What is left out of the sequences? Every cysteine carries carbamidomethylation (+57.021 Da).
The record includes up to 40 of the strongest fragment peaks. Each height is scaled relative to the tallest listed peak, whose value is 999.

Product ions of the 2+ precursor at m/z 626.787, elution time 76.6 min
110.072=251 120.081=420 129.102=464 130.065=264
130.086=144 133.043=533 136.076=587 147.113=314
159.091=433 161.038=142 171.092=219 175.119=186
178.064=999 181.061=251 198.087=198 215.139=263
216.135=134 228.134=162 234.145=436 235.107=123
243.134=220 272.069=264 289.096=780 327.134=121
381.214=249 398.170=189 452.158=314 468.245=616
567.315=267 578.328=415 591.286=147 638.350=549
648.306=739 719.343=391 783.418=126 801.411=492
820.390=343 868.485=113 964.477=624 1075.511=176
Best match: CQYYAVSFSK [0.99]
Formula: C57H81N13O17S
Explained intensity: 57%
Backbone bonds with an ion: 8 of 9
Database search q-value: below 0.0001
From protein: Dipeptidyl peptidase 4 (Dpp4, P28843)
Location: 448-457
Protein's organism: Mus musculus
Measured neutral mass: 1251.559 Da
Annotation: y1 +K at 147.11; y2 +S at 234.15; y3 +F at 381.21; y4 +S at 468.25; y5 +V at 567.32; y6 +A at 638.35; y7 +Y at 801.41; y8 +Y at 964.48; b2 +CQ at 289.10; b3 +Y at 452.16; y1-H2O at 129.10; y1-NH3 at 130.09; y2-H2O at 216.14; y9-NH3 at 1075.51; b2-NH3 at 272.07; a1 at 133.04; int. YA at 235.11; int. YY at 327.13; int. YYA at 398.17; imm(F) at 120.08; imm(Y) at 136.08

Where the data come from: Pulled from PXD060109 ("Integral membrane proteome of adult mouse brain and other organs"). Species: Mus musculus. Recorded for this sample: genotype: wild type; material: spleen; extract: integral membrane fraction (carbonate-extracted); time: adult. Protease: trypsin.